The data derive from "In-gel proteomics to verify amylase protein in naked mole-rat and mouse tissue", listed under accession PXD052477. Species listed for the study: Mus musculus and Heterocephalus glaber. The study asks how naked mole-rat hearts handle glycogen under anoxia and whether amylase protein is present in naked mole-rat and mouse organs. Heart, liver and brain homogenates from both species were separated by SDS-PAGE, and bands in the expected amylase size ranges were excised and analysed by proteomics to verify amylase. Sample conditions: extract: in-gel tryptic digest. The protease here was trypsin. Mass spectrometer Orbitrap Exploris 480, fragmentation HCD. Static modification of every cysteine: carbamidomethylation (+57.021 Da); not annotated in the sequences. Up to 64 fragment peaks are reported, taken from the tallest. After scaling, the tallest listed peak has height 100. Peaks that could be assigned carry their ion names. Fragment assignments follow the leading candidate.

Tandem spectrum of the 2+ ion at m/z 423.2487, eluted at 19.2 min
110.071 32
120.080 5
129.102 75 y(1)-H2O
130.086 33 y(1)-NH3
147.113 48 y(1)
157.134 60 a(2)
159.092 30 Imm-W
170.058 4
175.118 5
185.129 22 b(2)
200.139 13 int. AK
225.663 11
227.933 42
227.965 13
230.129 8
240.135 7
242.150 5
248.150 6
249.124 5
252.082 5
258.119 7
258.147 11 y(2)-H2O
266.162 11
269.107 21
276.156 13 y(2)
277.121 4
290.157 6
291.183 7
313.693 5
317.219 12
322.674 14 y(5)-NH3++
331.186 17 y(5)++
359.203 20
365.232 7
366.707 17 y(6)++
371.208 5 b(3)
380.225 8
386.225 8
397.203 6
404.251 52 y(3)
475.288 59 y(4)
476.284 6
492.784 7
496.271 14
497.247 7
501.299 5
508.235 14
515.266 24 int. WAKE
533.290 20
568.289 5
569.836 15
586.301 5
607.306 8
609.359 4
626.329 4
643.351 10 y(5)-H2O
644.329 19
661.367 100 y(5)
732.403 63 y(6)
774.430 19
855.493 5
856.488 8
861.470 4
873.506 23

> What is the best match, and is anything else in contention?
LAWAKEK - firm
Likely interfering peptide: MHKVLQESGLK (3+), giving b(2) 269.107, y(3) 317.219, b(3) 397.203, b(4) 496.271, y(5) 533.290, b(5) 609.359, y(8) 873.506